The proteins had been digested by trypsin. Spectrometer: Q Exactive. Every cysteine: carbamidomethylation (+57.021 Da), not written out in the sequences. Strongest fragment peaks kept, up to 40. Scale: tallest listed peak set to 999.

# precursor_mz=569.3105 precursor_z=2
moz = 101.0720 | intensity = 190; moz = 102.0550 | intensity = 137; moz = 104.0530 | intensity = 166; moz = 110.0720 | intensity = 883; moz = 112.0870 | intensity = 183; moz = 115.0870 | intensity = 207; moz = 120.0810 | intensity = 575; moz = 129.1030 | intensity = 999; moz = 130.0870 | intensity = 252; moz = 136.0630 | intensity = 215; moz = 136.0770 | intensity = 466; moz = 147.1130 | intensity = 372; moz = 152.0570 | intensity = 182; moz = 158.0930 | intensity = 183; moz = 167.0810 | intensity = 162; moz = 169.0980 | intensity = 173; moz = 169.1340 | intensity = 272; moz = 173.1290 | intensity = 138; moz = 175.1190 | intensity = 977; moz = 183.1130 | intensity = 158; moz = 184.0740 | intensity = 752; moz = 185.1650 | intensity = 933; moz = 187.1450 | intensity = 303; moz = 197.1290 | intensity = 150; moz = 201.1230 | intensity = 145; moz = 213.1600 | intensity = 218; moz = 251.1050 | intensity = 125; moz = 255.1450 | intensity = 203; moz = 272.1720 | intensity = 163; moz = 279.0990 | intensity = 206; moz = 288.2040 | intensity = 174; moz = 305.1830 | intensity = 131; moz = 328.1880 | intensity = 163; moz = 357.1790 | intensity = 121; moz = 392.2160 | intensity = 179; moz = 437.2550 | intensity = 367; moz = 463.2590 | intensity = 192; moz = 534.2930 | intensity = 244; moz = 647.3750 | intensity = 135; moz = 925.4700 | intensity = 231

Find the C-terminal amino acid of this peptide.
Residue: lysine (K).

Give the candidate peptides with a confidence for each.
LVDYLAASGTK [99%]

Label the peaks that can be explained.
147.1130 (y(1)); 305.1830 (y(3)); 392.2160 (y(4)); 463.2590 (y(5)); 534.2930 (y(6)); 647.3750 (y(7)); 925.4700 (y(9)); 213.1600 (b(2)); 328.1880 (b(3)); 129.1030 (y(1)-H2O); 130.0870 (y(1)-NH3); 185.1650 (a(2)); 136.0770 (immonium Y)

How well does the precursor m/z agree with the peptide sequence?
Against the calculated m/z of 569.3111, the error is -1.1 ppm.

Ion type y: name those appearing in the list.
y1, y3, y4, y5, y6, y7 and y9.

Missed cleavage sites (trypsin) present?
No missed cleavages.

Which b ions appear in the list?
b2 and b3.